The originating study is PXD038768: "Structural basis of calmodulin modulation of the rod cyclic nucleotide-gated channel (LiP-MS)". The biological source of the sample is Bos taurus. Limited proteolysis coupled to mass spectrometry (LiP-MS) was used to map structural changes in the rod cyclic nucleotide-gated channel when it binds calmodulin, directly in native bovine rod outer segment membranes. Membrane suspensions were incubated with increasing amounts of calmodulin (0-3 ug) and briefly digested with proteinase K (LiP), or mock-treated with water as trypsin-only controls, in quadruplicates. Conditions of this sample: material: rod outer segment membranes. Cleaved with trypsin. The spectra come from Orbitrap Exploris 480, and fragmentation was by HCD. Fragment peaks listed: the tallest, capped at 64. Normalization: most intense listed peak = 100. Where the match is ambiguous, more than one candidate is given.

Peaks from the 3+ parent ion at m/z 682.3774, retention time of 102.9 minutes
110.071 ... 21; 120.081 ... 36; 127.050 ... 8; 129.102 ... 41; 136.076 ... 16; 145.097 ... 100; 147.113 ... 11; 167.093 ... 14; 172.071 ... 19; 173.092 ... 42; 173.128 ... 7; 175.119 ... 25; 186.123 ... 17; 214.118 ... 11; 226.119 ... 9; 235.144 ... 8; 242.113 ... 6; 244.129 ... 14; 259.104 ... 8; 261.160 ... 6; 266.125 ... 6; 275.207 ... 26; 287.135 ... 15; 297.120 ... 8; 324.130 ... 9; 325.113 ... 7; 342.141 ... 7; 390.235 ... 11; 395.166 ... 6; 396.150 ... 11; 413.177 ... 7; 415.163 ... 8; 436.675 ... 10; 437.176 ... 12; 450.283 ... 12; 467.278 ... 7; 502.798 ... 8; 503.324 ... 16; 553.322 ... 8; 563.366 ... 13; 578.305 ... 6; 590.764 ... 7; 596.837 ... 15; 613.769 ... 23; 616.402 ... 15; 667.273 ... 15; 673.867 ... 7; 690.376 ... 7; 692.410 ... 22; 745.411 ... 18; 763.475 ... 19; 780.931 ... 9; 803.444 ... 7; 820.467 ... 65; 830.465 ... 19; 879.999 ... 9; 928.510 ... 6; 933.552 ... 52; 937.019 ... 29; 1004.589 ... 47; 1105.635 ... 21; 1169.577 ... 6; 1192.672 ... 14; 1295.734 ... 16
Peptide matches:
1. TANVVAH(+57.02)GFTNLFILDKK, 0.75
Observed mass: 2044.110 Da
Peak annotations:
110.071 ... 21 [imm(H)]; 120.081 ... 36 [imm(F)]; 127.050 ... 8 [none]; 129.102 ... 41 [y1-H2O]; 136.076 ... 16 [none]; 145.097 ... 100 [a2]; 147.113 ... 11 [y1]; 167.093 ... 14 [none]; 172.071 ... 19 [none]; 173.092 ... 42 [b2]; 173.128 ... 7 [none]; 175.119 ... 25 [none]; 186.123 ... 17 [none]; 214.118 ... 11 [none]; 226.119 ... 9 [none]; 235.144 ... 8 [none]; 242.113 ... 6 [none]; 244.129 ... 14 [none]; 259.104 ... 8 [none]; 261.160 ... 6 [none]; 266.125 ... 6 [none]; 275.207 ... 26 [y2]; 287.135 ... 15 [b3]; 297.120 ... 8 [none]; 324.130 ... 9 [none]; 325.113 ... 7 [none]; 342.141 ... 7 [none]; 390.235 ... 11 [y3]; 395.166 ... 6 [none]; 396.150 ... 11 [none]; 413.177 ... 7 [none]; 415.163 ... 8 [none]; 436.675 ... 10 [none]; 437.176 ... 12 [none]; 450.283 ... 12 [none]; 467.278 ... 7 [none]; 502.798 ... 8 [none]; 503.324 ... 16 [none]; 553.322 ... 8 [none]; 563.366 ... 13 [none]; 578.305 ... 6 [none]; 590.764 ... 7 [none]; 596.837 ... 15 [none]; 613.769 ... 23 [none]; 616.402 ... 15 [y5]; 667.273 ... 15 [none]; 673.867 ... 7 [none]; 690.376 ... 7 [none]; 692.410 ... 22 [none]; 745.411 ... 18 [y12^2]; 763.475 ... 19 [y6]; 780.931 ... 9 [y13^2]; 803.444 ... 7 [none]; 820.467 ... 65 [none]; 830.465 ... 19 [y14^2]; 879.999 ... 9 [y15^2]; 928.510 ... 6 [y16-NH3^2]; 933.552 ... 52 [none]; 937.019 ... 29 [y16^2]; 1004.589 ... 47 [none]; 1105.635 ... 21 [none]; 1169.577 ... 6 [b11]; 1192.672 ... 14 [none]; 1295.734 ... 16 [y11]